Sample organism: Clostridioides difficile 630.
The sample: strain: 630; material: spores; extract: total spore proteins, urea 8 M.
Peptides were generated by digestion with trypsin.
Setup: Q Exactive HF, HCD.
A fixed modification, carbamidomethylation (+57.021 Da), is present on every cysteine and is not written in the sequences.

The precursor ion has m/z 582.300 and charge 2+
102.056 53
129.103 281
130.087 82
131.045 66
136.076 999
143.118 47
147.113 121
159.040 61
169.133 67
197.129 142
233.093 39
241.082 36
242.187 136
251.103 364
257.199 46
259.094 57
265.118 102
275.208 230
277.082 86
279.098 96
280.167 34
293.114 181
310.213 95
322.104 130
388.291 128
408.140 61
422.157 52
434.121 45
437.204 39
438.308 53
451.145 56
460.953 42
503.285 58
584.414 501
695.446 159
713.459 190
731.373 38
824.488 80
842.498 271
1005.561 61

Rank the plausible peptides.
[Carbamyl]-DYEEPVIKK
Confidence in the match: fairly high

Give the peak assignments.
147.113 → y1
275.208 → y2
388.291 → y3
584.414 → y5
713.459 → y6
842.498 → y7
1005.561 → y8
503.285 → y8(2+)
159.040 → b1
322.104 → b2
451.145 → b3
129.103 → y1-18
130.087 → y1-17
257.199 → y2-18
695.446 → y6-18
824.488 → y7-18
131.045 → a1
169.133 → internal-PV-28
197.129 → internal-PV
241.082 → internal-EE-18
242.187 → internal-IK
259.094 → internal-EE
265.118 → internal-YE-28
293.114 → internal-YE
310.213 → internal-PVI
422.157 → internal-YEE
438.308 → internal-PVIK
102.056 → imm(E)
136.076 → imm(Y)